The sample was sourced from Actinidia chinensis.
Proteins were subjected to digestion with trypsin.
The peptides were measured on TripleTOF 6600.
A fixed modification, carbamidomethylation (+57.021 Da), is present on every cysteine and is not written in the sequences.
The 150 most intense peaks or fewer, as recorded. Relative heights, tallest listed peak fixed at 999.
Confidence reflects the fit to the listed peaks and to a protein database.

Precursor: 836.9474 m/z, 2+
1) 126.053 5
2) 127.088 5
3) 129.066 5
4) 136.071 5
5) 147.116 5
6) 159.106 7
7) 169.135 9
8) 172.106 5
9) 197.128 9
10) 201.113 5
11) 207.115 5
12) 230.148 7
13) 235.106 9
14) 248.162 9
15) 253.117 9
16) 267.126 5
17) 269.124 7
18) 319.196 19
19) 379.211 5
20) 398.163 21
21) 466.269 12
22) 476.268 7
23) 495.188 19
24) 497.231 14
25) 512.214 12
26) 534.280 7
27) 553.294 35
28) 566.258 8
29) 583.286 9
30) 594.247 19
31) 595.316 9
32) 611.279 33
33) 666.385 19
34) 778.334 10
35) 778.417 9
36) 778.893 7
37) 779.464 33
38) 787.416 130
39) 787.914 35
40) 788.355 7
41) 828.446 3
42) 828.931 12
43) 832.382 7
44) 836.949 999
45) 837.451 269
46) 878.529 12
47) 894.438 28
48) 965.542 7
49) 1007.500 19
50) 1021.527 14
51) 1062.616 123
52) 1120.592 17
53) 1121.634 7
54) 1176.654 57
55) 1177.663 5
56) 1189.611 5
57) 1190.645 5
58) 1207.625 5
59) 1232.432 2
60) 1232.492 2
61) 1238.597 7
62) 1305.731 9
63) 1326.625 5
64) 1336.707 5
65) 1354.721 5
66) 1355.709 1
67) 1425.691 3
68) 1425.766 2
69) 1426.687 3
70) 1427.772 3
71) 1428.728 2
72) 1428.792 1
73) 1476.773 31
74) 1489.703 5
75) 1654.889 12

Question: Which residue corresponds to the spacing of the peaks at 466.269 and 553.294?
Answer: Peak-to-peak difference 87.025; matches serine (S), residue mass 87.032.

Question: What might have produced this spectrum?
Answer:
  VPGNENPSVLISFATK, probability 99%

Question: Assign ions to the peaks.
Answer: [(836.949, "precursor^2+"), (837.451, "precursor^2+ isotope"), (787.416, "y15^2+"), (1062.616, "y10"), (1176.654, "y11"), (553.294, "y5"), (787.914, "y15^2+ isotope"), (611.279, "b6"), (779.464, "y7"), (1476.773, "y14"), (894.438, "b9"), (398.163, "int. PGNE"), (319.196, "y3"), (594.247, "b6-NH3"), (666.385, "y6"), (1007.500, "b10"), (1120.592, "b11"), (497.231, "b5"), (466.269, "y4"), (878.529, "y8"), (778.334, "b8-NH3"), (778.417, "y15-H2O^2+"), (169.135, "a2"), (197.128, "b2"), (235.106, "int. SF"), (248.162, "y2"), (583.286, "a6"), (230.148, "y2-H2O"), (269.124, "int. PGN"), (778.893, "y15-NH3^2+"), (1354.721, "b13"), (147.116, "y1"), (1177.663, "y11 isotope"), (1189.611, "b12-H2O"), (1207.625, "b12"), (1336.707, "b13-H2O"), (828.446, "precursor-NH3^2+"), (1425.766, "b14")]

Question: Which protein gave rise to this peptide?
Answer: Clathrin heavy chain like (CEY00_Acc27821, A0A2R6PLJ2), residues 235 to 250.

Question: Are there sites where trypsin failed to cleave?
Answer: The peptide contains none.

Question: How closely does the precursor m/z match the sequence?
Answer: theoretical_mz=836.9489; error=-1.8 ppm.